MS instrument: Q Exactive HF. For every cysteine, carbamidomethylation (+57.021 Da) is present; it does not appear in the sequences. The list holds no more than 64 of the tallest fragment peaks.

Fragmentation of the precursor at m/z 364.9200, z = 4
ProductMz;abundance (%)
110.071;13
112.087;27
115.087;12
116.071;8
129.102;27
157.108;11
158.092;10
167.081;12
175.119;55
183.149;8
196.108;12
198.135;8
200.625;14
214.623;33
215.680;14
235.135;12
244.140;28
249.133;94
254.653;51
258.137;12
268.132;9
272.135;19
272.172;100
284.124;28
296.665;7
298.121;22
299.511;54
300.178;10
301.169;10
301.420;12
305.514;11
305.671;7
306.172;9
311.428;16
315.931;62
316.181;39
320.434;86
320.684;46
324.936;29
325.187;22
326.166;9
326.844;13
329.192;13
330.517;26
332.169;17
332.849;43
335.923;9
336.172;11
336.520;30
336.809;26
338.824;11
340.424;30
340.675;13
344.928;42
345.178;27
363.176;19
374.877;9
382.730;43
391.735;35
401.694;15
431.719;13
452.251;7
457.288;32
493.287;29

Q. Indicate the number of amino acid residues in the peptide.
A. Residue count: 11.

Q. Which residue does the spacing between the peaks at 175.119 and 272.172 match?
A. The separation is 97.053, consistent with proline (P) at residue mass 97.053.

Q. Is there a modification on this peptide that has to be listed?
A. Modified: yes (phosphorylation on S4 and phosphorylation on S9).

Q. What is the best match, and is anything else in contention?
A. RDRS[+79.9663]PIRGS[+79.9663]PR, probability 99%

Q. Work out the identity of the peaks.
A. 175.119 y1; 272.172 y2; 431.719 y7(2+); 272.135 b2; 214.623 b3(2+); 298.121 b4(2+); 157.108 y1-H2O; 158.092 y1-NH3; 382.730 y7-H3PO4(2+); 249.133 b4-H3PO4(2+); 244.140 a2; 340.424 parent-H3PO4(4+); 112.087 imm(R-NH3); 340.675 parent-H3PO4(4+)+i

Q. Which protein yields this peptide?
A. Nuclear receptor coactivator 5 (NCOA5, Q9HCD5), residues 26 to 36.